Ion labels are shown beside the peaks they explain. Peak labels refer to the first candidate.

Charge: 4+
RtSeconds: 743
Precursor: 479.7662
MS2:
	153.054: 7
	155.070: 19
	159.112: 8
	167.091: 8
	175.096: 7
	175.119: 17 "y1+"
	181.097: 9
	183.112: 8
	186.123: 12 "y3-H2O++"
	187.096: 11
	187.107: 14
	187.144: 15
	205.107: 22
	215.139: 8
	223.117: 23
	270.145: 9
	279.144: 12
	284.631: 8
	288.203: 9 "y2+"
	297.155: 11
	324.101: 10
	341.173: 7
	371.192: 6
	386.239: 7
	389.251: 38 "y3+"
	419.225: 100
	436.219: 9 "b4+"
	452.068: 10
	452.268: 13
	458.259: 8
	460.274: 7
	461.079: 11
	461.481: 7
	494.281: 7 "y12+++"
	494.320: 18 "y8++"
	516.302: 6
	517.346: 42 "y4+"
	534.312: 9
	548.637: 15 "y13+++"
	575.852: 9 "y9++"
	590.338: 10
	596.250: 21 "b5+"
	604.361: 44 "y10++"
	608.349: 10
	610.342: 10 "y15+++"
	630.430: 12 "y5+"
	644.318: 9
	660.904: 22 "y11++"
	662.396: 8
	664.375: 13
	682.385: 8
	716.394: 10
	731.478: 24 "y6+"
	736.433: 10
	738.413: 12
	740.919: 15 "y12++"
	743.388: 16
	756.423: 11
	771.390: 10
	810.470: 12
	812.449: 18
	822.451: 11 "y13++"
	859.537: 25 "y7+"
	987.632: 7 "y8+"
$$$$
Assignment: SGKYC(+57.02)LGYKQTLKTLR (99%)
Theoretical neutral mass: 1915.0350 Da; Precursor error: +0.4 ppm; Neutral mass: 1915.036 Da; Order not fixed by the main ion series: G2-K3

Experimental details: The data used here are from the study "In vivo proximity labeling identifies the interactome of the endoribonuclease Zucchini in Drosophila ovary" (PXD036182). The analysed material came from Drosophila melanogaster. TurboID proximity labeling in Drosophila ovaries was used to map the proximal proteome of the piRNA biogenesis endoribonuclease Zucchini (Zuc). Biotinylated peptides from ovaries expressing Zuc-TurboID were compared with a control TurboID construct, here a nuclear export signal (NES) TurboID. Experimental condition: material: ovary; genotype: transgenic Zucchini-TurboID; treatment: bait: Zucchini-TurboID; extract: streptavidin-enriched biotinylated peptides. Proteolysis: trypsin. The measurements used Orbitrap Eclipse as the mass spectrometer and HCD for fragmentation.